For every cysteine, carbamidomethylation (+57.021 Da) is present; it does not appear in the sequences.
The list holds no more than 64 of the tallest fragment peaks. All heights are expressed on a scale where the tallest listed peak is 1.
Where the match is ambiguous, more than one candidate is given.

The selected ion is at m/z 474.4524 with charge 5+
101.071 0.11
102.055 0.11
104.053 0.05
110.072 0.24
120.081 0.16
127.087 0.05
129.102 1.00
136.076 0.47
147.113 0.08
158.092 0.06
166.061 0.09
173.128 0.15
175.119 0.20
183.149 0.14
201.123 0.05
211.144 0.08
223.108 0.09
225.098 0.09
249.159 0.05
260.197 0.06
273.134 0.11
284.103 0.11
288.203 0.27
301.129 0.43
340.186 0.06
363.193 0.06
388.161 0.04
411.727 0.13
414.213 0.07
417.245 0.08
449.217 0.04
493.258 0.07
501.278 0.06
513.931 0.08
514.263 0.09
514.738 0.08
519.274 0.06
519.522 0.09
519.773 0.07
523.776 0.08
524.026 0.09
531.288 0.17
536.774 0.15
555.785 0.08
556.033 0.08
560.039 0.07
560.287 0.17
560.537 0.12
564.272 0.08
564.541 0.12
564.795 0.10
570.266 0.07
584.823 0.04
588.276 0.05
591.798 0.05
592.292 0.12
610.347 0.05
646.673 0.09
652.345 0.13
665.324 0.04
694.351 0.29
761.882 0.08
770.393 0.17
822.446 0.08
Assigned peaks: 101.071 = Q immonium | 102.055 = E immonium | 110.072 = H immonium | 136.076 = Y immonium | 158.092 = y1-NH3 | 173.128 = int(SI-CO) | 175.119 = y1 | 183.149 = int(PL-CO) | 201.123 = int(SI) | 211.144 = int(PL) | 225.098 = int(HS) | 249.159 = a2 | 273.134 = int(YH-CO) | 288.203 = y2 | 301.129 = int(YH) | 340.186 = int(PLE) | 388.161 = int(YHS) | 411.727 = y6++ | 414.213 = b3 | 417.245 = y3 | 493.258 = y7++ | 513.931 = y12+++ | 514.263 = y4-NH3 | 531.288 = y4 | 536.774 = y8++ | 570.266 = b5-H2O | 584.823 = b10++ | 588.276 = b5 | 591.798 = y9-H2O++ | 592.292 = y9-NH3++ | 652.345 = y16+++ | 665.324 = y10++ | 694.351 = y5 | 761.882 = y12-NH3++ | 770.393 = y12++ | 822.446 = y6
Candidates, best first:
* IYHSSIKPLEQSYKYNELR - 0.99
Theoretical neutral mass: 2367.2223 Da | Precursor mass error: +1.4 ppm | Cleavages seen: 13 of 18 | Observed mass: 2367.226 Da | Order not fixed by the main ion series: I1-H3, I6-K7, P8-L9

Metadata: The specimen is from Homo sapiens. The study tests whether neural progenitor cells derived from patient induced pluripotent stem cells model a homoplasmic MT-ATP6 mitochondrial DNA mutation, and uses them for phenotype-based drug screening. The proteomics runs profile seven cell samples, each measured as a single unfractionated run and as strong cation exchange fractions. Digestion of the proteins employed trypsin. Fragmentation type: HCD.